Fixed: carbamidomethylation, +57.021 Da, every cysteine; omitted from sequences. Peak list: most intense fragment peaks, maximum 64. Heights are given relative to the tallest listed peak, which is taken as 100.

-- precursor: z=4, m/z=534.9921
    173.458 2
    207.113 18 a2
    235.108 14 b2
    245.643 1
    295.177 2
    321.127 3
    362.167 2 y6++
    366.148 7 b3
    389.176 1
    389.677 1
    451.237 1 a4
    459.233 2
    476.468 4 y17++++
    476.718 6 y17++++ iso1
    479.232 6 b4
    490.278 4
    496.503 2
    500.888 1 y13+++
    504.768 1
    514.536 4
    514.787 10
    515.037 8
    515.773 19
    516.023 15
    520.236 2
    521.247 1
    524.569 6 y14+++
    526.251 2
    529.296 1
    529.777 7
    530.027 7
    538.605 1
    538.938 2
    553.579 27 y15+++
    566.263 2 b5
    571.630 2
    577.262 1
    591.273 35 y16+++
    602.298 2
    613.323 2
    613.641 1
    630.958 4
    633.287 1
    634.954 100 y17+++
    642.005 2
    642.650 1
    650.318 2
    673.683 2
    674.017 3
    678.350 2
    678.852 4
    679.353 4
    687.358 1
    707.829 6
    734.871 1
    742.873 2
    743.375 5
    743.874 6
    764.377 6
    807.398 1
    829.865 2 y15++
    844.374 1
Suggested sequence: SFMISADM[Oxidation]AHAVHPNYSDK, probable, 90%
Modified residues: oxidation on M8
Elemental formula: C92H137N25O30S2
Theoretical neutral mass: 2135.9405 Da
Bond coverage: 6 of 18
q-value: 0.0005
Precursor neutral mass: 2135.939 Da

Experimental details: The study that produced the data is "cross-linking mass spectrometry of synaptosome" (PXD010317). Sample from Mus musculus. Recorded for this sample: run type: fraction series; strain: C57BL/6; material: hippocampus; extract: synaptosome fraction; treatment: DSSO cross-linking; fraction: SCX fraction 17. Proteins were subjected to digestion with trypsin. Measured on LTQ Orbitrap Elite (CID).